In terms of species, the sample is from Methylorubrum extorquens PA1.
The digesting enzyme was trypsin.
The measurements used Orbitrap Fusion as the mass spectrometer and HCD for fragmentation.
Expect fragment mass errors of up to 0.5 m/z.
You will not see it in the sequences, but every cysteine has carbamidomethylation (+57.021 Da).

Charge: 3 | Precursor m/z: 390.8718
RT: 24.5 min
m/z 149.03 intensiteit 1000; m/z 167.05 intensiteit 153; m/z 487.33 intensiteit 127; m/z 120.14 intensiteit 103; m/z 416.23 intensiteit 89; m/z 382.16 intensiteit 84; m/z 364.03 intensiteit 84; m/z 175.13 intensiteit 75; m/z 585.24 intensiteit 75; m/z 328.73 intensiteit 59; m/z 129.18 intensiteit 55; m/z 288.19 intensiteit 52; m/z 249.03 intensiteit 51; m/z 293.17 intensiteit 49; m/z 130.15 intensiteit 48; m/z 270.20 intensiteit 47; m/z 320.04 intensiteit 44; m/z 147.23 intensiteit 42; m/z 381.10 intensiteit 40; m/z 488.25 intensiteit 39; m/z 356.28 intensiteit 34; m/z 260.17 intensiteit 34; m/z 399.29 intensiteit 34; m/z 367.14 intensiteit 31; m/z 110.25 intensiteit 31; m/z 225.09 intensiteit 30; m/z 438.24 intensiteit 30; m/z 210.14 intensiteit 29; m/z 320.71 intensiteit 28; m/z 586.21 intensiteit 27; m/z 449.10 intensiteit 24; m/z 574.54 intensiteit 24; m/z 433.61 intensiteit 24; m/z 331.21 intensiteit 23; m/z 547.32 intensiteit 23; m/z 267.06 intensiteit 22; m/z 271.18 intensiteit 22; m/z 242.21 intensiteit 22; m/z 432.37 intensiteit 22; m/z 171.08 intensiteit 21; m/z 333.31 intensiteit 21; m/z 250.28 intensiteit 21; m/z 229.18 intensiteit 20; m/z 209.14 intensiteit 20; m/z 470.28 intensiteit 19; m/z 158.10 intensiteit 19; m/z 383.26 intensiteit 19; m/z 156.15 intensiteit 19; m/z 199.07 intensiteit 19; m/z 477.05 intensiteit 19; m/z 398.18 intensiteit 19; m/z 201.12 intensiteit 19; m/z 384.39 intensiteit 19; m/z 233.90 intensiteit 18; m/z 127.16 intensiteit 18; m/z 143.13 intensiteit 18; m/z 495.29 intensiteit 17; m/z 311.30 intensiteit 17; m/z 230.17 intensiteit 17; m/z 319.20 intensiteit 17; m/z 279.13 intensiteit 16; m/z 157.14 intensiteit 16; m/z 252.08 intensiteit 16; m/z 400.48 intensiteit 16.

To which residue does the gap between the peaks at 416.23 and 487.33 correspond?
It works out to 71.10, which fits alanine (A) (residue mass 71.04).

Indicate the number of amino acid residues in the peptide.
Number of residues: 10.

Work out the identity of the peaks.
175.13 is y1 +R, 288.19 is y2 +L, 416.23 is y3 +Q, 487.33 is y4 +A, 585.24 is b5, 270.20 is y2-18, 120.14 is imm F, 488.25 is y4 13C, 586.21 is b5 13C

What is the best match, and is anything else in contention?
FAHNDVAQLR
Confidence in the match: near certain

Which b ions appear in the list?
b5.

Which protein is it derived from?
8-amino-7-oxononanoate synthase (Mext_0857, A9W106), residues 156 to 165.

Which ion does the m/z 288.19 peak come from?
The annotation at m/z 288.19 is y2, which stands for the last 2 residues (LR), charge 1+.

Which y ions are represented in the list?
y1, y2, y3 and y4.